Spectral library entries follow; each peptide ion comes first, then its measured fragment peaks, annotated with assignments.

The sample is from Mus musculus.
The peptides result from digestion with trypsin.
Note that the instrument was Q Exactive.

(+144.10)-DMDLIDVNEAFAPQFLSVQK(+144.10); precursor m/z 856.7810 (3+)
- 101.071;0.045 [imm. Q]
- 102.055;0.047 [imm. E]
- 120.081;0.386 [imm. F]
- 136.075;0.034
- 145.109;0.081 [tag ion]
- 164.920;0.036
- 175.119;0.035
- 178.198;0.051
- 187.107;0.066 [int SV]
- 198.124;0.135 [int PQ-CO]
- 214.118;0.043 [int VN]
- 216.097;0.035 [int NE-CO]
- 226.082;0.100 [int NE-H2O]
- 226.118;0.461 [int PQ]
- 228.183;0.046
- 229.118;0.045 [int DL]
- 244.093;0.191 [int NE]
- 260.136;0.068 [b1+]
- 291.215;0.272 [y1+]
- 315.129;0.049 [int NEA]
- 329.145;0.044 [int DVN]
- 331.173;0.071
- 343.161;0.039 [int VNE]
- 373.187;0.234 [int PQF]
- 391.176;0.054 [b2+]
- 401.263;0.122 [y2-H2O+]
- 402.246;0.252 [y2-NH3+]
- 419.243;0.094
- 419.273;0.274 [y2+]
- 444.257;0.091
- 446.237;0.038
- 458.274;0.038
- 474.238;0.041
- 486.271;0.063 [int PQFL]
- 502.261;0.039
- 506.203;0.658 [b3+]
- 515.329;0.032
- 518.341;0.165 [y3+]
- 534.272;0.039
- 543.328;0.032
- 545.304;0.041
- 588.348;0.040 [y4-NH3+]
- 591.293;0.062 [a4+]
- 595.278;0.120
- 605.374;0.451 [y4+]
- 619.288;0.701 [b4+]
- 631.306;0.090
- 683.419;0.035
- 718.457;0.173 [y5+]
- 732.372;0.327 [b5+]
- 846.393;0.047
- 847.398;1.000 [b6+]
- 865.526;0.196 [y6+]
- 918.471;0.041 [a7+]
- 946.467;0.264 [b7+]
- 976.557;0.060 [y7-NH3+]
- 1030.601;0.064
- 1060.507;0.106 [b8+]
- 1090.637;0.293 [y8+]
- 1161.674;0.049 [y9+]
- 1172.641;0.111
- 1189.552;0.068 [b9+]
- 1260.584;0.068 [b10+]
- 1677.974;0.034
Confidence in the match: very strong

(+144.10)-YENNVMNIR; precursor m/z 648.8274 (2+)
- 110.071;0.049
- 145.108;0.465 [tag ion]
- 158.093;0.057 [y1-NH3+]
- 175.119;0.323 [y1+]
- 200.140;0.057
- 204.146;0.129
- 228.182;0.051
- 229.093;0.054
- 232.141;0.203
- 246.091;0.063
- 246.127;0.077
- 248.070;0.070
- 271.177;0.074 [y2-NH3+]
- 274.122;0.133
- 276.065;0.088
- 280.178;0.079 [a1+]
- 288.203;0.071 [y2+]
- 291.215;0.996
- 308.173;0.130 [b1+]
- 328.161;0.071 [int NNV]
- 358.136;0.048 [int ENN]
- 364.177;0.111
- 385.219;0.094 [y3-NH3+]
- 387.206;0.140
- 389.150;0.089
- 392.173;0.132
- 402.246;0.061 [y3+]
- 404.299;0.678
- 410.183;0.171
- 437.216;0.072 [b2+]
- 507.199;0.712
- 516.260;0.053 [y4-NH3+]
- 517.384;0.328
- 520.264;0.060
- 521.198;0.052
- 533.287;0.142 [y4+]
- 551.259;0.113 [b3+]
- 576.220;0.101
- 620.271;0.065
- 630.468;0.171
- 632.356;0.109 [y5+]
- 637.308;0.049 [a4+]
- 639.236;0.064
- 640.317;0.072 [parent-NH3++]
- 665.302;0.344 [b4+]
- 667.231;0.310
- 679.340;0.117
- 689.306;0.057
- 729.372;0.045 [y6-NH3+]
- 736.377;0.049 [a5+]
- 746.401;0.128 [y6+]
- 752.320;0.075
- 764.371;0.185 [b5+]
- 780.315;0.242
- 790.499;0.569
- 843.415;0.061 [y7-NH3+]
- 860.441;0.307 [y7+]
- 893.399;0.151
- 905.526;0.162
- 972.461;0.063 [y8-NH3+]
- 989.484;0.410 [y8+]
- 1065.558;0.090
- 1135.518;0.077
- 1152.550;1.000
Confidence in the match: very strong

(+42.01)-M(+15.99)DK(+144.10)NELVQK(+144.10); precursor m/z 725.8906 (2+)
- 110.071;0.152
- 138.055;0.116
- 145.108;0.318 [tag ion]
- 145.114;0.059
- 149.602;0.048
- 149.613;0.124
- 149.635;0.216
- 149.645;0.128
- 149.655;0.058
- 149.675;0.053
- 163.119;0.123
- 175.119;0.160
- 190.053;0.052 [b1+]
- 228.182;0.208
- 244.093;0.067
- 246.194;0.044
- 291.215;0.837 [y1+]
- 357.175;0.053 [int NEL]
- 378.688;0.050
- 387.246;0.072
- 401.263;0.182 [y2-H2O+]
- 402.245;0.401 [y2-NH3+]
- 419.273;0.397 [y2+]
- 445.290;0.073
- 485.284;0.076
- 502.312;0.072
- 513.279;0.215 [b3-CH4SO+]
- 516.292;0.089 [int K(+144.10)NE]
- 518.342;0.296 [y3+]
- 573.858;0.445 [y7++]
- 599.325;0.048
- 608.372;0.068
- 627.322;0.222 [b4-CH4SO+]
- 629.372;0.045 [int K(+144.10)NEL]
- 631.318;0.066 [int DK(+144.10)NE]
- 631.370;0.089 [y8++]
- 631.426;0.210 [y4+]
- 685.384;0.064
- 691.323;0.087 [b4+]
- 693.895;1.000 [parent-CH4SO++]
- 707.425;0.045
- 728.371;0.119
- 728.438;0.048
- 729.439;0.053
- 738.358;0.046
- 742.460;0.051 [y5-H2O+]
- 756.365;0.488 [b5-CH4SO+]
- 760.467;0.111 [y5+]
- 820.365;0.135 [b5+]
- 841.453;0.107
- 856.500;0.056 [y6-H2O+]
- 869.450;0.454 [b6-CH4SO+]
- 874.511;0.149 [y6+]
- 933.448;0.120 [b6+]
- 940.518;0.059
- 968.512;0.254 [b7-CH4SO+]
- 1002.606;0.102
- 1029.504;0.044
- 1096.575;0.116 [b8-CH4SO+]
- 1114.575;0.061
- 1225.661;0.056
- 1242.680;0.283
- 1244.692;0.060
- 1306.674;0.078
Confidence in the match: very strong

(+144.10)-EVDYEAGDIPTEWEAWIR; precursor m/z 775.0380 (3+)
- 102.055;0.059 [imm. E]
- 129.066;0.045 [int AG]
- 136.076;0.320 [imm. Y]
- 145.109;0.045 [tag ion]
- 159.092;0.161 [imm. W]
- 171.113;0.153 [int PT-CO]
- 175.119;0.300 [y1+]
- 181.097;0.154 [int PT-H2O]
- 199.108;0.098 [int PT]
- 235.144;0.049
- 244.093;0.118 [int AGD]
- 246.157;0.071 [a1+]
- 258.124;0.041 [int AW]
- 271.176;0.057 [y2-NH3+]
- 274.152;0.236 [b1+]
- 288.203;0.095 [y2+]
- 310.140;0.141 [int PTE-H2O]
- 312.185;0.090
- 316.130;0.069 [int EW]
- 328.150;0.110 [int PTE]
- 368.727;0.092
- 373.220;0.179 [b2+]
- 387.166;0.084 [int WEA]
- 427.161;0.041
- 443.273;0.226
- 457.256;0.041 [y3-NH3+]
- 474.282;0.102 [y3+]
- 486.238;0.044 [y7-H2O++]
- 488.247;1.000 [b3+]
- 545.320;0.303 [y4+]
- 623.316;0.108 [a4+]
- 623.366;0.089
- 636.314;0.087
- 641.375;0.081
- 643.273;0.054 [int PTEWE]
- 651.311;0.451 [b4+]
- 674.362;0.182 [y5+]
- 714.310;0.065 [int PTEWEA]
- 726.464;0.041
- 736.448;0.051
- 752.359;0.076 [a5+]
- 754.459;0.272
- 765.356;0.067
- 780.354;0.728 [b5+]
- 836.394;0.044
- 851.391;0.192 [b6+]
- 860.442;0.402 [y6+]
- 867.542;0.256
- 893.415;0.135
- 908.414;0.079 [b7+]
- 964.452;0.102
- 971.474;0.045 [y7-H2O+]
- 980.627;0.112
- 981.630;0.127
- 989.484;0.249 [y7+]
- 1005.427;0.054 [b8-H2O+]
- 1023.439;0.679 [b8+]
- 1079.480;0.113
- 1090.532;0.288 [y8+]
- 1100.515;0.066
- 1136.522;0.046 [b9+]
- 1169.574;0.095 [y9-H2O+]
- 1179.553;0.050
- 1187.584;0.729 [y9+]
Confidence in the match: very strong

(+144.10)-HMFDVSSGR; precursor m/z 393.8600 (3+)
- 102.055;0.070
- 104.053;0.184 [imm. M]
- 104.111;0.044
- 110.071;0.250 [imm. H]
- 112.087;0.112 [imm. R-NH3]
- 120.081;0.968 [imm. F]
- 129.066;0.046
- 136.076;0.073
- 143.090;0.050
- 145.108;0.341 [tag ion]
- 147.076;0.057 [int SS-CO]
- 158.092;0.491 [y1-NH3+]
- 172.108;0.085
- 175.071;0.046 [int SS]
- 175.119;0.730 [y1+]
- 179.064;0.252
- 181.069;0.083
- 182.072;0.104
- 187.108;0.132 [int VS]
- 191.093;0.042
- 198.087;0.042
- 214.082;0.058
- 215.114;0.227 [y2-NH3+]
- 232.140;0.159 [y2+]
- 254.173;0.080 [a1+]
- 258.193;0.065
- 263.102;0.063 [int FD]
- 266.645;0.158
- 282.168;0.508 [b1+]
- 284.137;0.042
- 286.151;0.039
- 287.151;0.056
- 291.215;0.217
- 302.146;0.147 [y3-NH3+]
- 303.177;0.052
- 304.161;0.098
- 319.172;0.409 [y3+]
- 338.155;0.106 [b4++]
- 359.229;0.071
- 371.167;0.067
- 372.236;0.067
- 376.194;0.114
- 388.194;0.080 [y4-H2O+]
- 389.177;0.097 [y4-NH3+]
- 389.263;0.049
- 402.246;0.090
- 406.204;1.000 [y4+]
- 413.209;0.264 [b2+]
- 417.220;0.073
- 431.252;0.114
- 433.204;0.071
- 491.221;0.040
- 505.273;0.246 [y5+]
- 530.305;0.056
- 543.325;0.112
- 554.189;0.049
- 560.277;0.052 [b3+]
- 615.327;0.052
- 620.300;0.112 [y6+]
- 633.319;0.047
- 642.392;0.053
- 643.341;0.040
- 675.305;0.209 [b4+]
- 730.376;0.065
Confidence in the match: very strong

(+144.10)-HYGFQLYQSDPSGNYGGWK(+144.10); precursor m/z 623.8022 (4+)
- 101.071;0.081 [imm. Q]
- 110.071;0.223 [imm. H]
- 119.049;0.043
- 120.081;0.151 [imm. F]
- 136.076;1.000 [imm. Y]
- 145.108;0.146 [tag ion]
- 157.097;0.067 [int PS-CO]
- 158.092;0.044
- 159.092;0.248 [imm. W]
- 167.081;0.054 [int PS-H2O]
- 175.119;0.140
- 181.097;0.049
- 185.092;0.096 [int PS]
- 186.087;0.039
- 224.103;0.052
- 228.182;0.042
- 230.637;0.085 [y2-NH3++]
- 249.160;0.043
- 258.193;0.058
- 282.168;0.084 [b1+]
- 291.215;0.786 [y1+]
- 292.129;0.086 [int YQ]
- 311.135;0.043
- 311.166;0.069
- 313.114;0.052 [int QSD-H2O]
- 331.125;0.043 [int QSD]
- 333.678;0.092
- 356.156;0.162 [int PSGN]
- 375.196;0.087
- 389.193;0.261 [b5++]
- 401.287;0.053
- 423.227;0.042
- 438.283;0.203
- 445.233;0.060 [b2+]
- 445.736;0.105 [b6++]
- 477.294;0.200 [y2+]
- 502.253;0.095 [b3+]
- 509.320;0.044
- 534.315;0.303 [y3+]
- 590.274;0.212
- 591.337;0.615 [y4+]
- 606.338;0.133
- 621.327;0.105 [a4+]
- 649.322;0.233 [b4+]
- 666.349;0.062
- 692.326;0.044 [b10++]
- 703.358;0.075
- 749.385;0.048 [a5+]
- 754.400;0.138 [y5+]
- 777.381;0.532 [b5+]
- 842.443;0.048
- 845.450;0.038
- 862.471;0.076 [a6+]
- 890.465;0.313 [b6+]
- 908.434;0.040 [y7-NH3+]
- 925.465;0.056 [y7+]
- 995.468;0.046 [y8-NH3+]
- 1012.492;0.041 [y8+]
- 1027.522;0.091
- 1028.525;0.123
- 1053.527;0.085 [b7+]
- 1101.639;0.074
- 1109.548;0.046 [y9+]
- 1383.649;0.080 [b10+]
Confidence in the match: very strong